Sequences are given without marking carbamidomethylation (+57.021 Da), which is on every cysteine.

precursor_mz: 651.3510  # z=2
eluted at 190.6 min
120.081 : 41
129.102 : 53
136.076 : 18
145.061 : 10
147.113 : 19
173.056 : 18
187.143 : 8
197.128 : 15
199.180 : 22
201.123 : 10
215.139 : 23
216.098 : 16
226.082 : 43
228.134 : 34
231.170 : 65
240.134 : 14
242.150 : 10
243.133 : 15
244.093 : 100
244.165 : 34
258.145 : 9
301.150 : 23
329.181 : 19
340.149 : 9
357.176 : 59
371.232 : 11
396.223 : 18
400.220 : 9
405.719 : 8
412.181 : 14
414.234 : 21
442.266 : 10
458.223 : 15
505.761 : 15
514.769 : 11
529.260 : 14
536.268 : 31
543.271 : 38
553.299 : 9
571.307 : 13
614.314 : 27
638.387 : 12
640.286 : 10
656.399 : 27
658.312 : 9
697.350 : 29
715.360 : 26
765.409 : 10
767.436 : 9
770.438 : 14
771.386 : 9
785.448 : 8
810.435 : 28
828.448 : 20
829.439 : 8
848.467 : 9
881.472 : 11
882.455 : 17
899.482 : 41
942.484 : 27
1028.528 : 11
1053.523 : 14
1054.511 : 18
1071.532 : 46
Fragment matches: y2 +LV (231.170), b1 +(carb)-E (173.056), b2 +K (301.150), b3 +L (414.234), b4 +E (543.271), b5 +A (614.314), b6 +T (715.360), b7 +I (828.448), b8 +N (942.484), b9 +E (1071.532), b9++ (536.268), b3-H2O (396.223), b6-H2O (697.350), b7-H2O (810.435), b7-H2O++ (405.719), b9-H2O (1053.523), b9-NH3 (1054.511), a1 (145.061), int(TIN) (329.181), int(INE) (357.176), int(ATIN) (400.220), int(KLEA) (442.266), int(TINE) (458.223)
Peptide: (carb)-EKLEATINELV
P(correct): 0.70

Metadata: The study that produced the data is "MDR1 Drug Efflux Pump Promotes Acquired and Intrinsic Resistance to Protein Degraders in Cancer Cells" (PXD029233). This sample is of Homo sapiens origin. Sample details: strain: SUM159; material: cancer cells; resistance: MZ1-resistant; extract: total proteome. Digestion protease: trypsin. Fragmentation: HCD.